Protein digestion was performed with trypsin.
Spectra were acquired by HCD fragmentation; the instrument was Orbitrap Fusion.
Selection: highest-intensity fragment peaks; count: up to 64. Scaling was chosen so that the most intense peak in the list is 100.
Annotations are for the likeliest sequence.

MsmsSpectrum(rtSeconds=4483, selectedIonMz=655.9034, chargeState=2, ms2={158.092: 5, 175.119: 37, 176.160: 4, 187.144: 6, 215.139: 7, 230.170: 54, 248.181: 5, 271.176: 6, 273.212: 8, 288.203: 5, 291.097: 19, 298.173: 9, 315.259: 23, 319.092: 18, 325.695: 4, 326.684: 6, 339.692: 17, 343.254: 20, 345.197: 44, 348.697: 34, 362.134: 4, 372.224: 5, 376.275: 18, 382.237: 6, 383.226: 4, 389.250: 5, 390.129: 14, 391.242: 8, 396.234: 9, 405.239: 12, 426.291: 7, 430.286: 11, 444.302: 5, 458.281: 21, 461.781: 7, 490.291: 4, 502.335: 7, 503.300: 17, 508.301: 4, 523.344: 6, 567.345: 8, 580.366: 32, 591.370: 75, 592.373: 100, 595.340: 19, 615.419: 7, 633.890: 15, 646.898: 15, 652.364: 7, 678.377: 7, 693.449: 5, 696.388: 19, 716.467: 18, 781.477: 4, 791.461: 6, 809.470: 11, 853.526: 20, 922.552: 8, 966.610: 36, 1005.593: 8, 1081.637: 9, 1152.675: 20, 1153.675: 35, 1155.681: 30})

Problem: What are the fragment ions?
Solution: 175.119 [y_1] | 288.203 [y_2] | 389.250 [y_3] | 502.335 [y_4] | 615.419 [y_5] | 716.467 [y_6] | 853.526 [y_7] | 966.610 [y_8] | 345.197 [b_1] | 458.281 [b_2] | 595.340 [b_3] | 696.388 [b_4] | 348.697 [b_4(2+)] | 809.470 [b_5] | 405.239 [b_5(2+)] | 922.552 [b_6] | 461.781 [b_6(2+)] | 158.092 [y_1-17] | 271.176 [y_2-17] | 372.224 [y_3-17] | 678.377 [b_4-18] | 339.692 [b_4-18(2+)] | 791.461 [b_5-18] | 396.234 [b_5-18(2+)] | 1005.593 [b_7-18] | 503.300 [b_7-18(2+)] | 430.286 [a_2] | 567.345 [a_3] | 781.477 [a_5] | 646.898 [parent-18(2+)] | 187.144 [internal TI-28] | 215.139 [internal TI] | 230.170 [intact tag]

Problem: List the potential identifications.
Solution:
- (tmt)-DLHTILTLR | 0.99

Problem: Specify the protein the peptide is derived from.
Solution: Tryptophan--tRNA ligase, cytoplasmic (TrpRS, Q0KI98), residues 103 to 111.

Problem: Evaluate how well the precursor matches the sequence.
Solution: Computed m/z 655.9033, giving +0.1 ppm error.

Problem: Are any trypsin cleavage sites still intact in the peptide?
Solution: No missed cleavages.

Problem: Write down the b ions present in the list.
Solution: b1, b2, b3, b4, b5 and b6.